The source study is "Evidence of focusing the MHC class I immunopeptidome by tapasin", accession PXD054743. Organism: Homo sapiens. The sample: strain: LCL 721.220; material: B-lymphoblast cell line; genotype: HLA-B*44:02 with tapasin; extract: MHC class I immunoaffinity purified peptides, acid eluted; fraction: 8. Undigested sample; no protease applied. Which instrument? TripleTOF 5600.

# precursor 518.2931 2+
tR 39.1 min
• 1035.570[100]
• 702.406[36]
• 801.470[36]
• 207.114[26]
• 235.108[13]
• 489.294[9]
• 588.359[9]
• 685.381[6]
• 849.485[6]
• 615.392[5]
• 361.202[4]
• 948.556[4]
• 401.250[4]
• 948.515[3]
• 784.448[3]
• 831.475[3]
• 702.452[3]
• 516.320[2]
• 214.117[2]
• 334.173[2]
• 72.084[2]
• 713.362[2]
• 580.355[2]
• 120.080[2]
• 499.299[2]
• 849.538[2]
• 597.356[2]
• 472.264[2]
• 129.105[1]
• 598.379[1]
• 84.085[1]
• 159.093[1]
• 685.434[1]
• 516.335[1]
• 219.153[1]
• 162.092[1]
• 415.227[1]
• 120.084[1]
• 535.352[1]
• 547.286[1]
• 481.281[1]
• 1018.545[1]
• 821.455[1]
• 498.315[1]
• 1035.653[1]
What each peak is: 361.202 = y2 +RW; 489.294 = y3 +K; 588.359 = y4 +V; 702.406 = y5 +N; 801.470 = y6 +V; 948.556 = y7 +F; 235.108 = b2 +SF; 334.173 = b3 +V; 547.286 = b5 +NV; 831.475 = b7 +KR; 472.264 = y3-NH3; 685.381 = y5-NH3; 784.448 = y6-NH3; 207.114 = a2; 1035.570 = p; 214.117 = internal VN; 498.315 = internal NVKR; 120.080 = imm(F); 159.093 = imm(W)
Call: SFVNVKRW - 0.99
Modified residues: none
Calculated mass: 1034.5661 Da
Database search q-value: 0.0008
Source protein: Ras-related protein Rab-35 (RAB35, Q15286)
Residues: 95-102
Organism: Homo sapiens